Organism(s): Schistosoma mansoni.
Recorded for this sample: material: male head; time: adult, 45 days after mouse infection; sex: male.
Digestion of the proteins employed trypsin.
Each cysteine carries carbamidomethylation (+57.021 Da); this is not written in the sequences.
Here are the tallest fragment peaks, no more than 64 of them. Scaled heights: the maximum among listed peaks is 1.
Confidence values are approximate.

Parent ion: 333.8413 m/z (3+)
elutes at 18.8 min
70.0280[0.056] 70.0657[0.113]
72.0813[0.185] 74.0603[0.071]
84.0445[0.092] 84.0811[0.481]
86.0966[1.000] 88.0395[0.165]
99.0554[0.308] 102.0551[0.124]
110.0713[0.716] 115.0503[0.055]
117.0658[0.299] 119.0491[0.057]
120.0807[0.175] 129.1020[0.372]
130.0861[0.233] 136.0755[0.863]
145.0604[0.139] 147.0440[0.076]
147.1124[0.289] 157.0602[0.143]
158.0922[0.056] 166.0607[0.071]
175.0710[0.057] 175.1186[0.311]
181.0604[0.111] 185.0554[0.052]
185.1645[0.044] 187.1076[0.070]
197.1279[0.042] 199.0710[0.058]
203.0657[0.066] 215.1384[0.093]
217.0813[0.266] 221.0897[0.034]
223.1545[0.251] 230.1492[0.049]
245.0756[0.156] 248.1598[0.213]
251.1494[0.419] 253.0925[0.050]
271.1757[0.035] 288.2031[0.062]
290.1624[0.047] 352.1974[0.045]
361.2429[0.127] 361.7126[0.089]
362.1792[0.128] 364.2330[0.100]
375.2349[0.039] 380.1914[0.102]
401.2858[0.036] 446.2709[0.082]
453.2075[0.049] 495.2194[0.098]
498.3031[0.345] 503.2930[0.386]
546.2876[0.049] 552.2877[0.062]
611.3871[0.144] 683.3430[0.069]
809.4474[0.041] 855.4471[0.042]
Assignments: 147.11 (y1 +K) | 74.06 (y1++) | 248.16 (y2 +T) | 361.24 (y3 +I) | 498.30 (y4 +H) | 611.39 (y5 +I) | 855.45 (y7 +DE) | 145.06 (b2 +GS) | 129.10 (y1-H2O) | 130.09 (y1-NH3) | 230.15 (y2-H2O) | 361.71 (y6-H2O++) | 117.07 (a2) | 352.20 (int. HIT) | 362.18 (int. EIH-H2O) | 364.23 (int. IHI) | 380.19 (int. EIH) | 495.22 (int. DEIH) | 84.04 (imm E-H2O) | 84.08 (imm K-NH3) | 86.10 (imm L/I) | 88.04 (imm D) | 102.06 (imm E) | 110.07 (imm H)
ID: GSDEIHITK 0.99
Mods: none
Chemical formula: C42H70N12O16
Precursor error: -1.2 ppm
Matched intensity: 51%
Bonds covered: 6 of 8
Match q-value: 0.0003
Measured neutral mass: 998.502 Da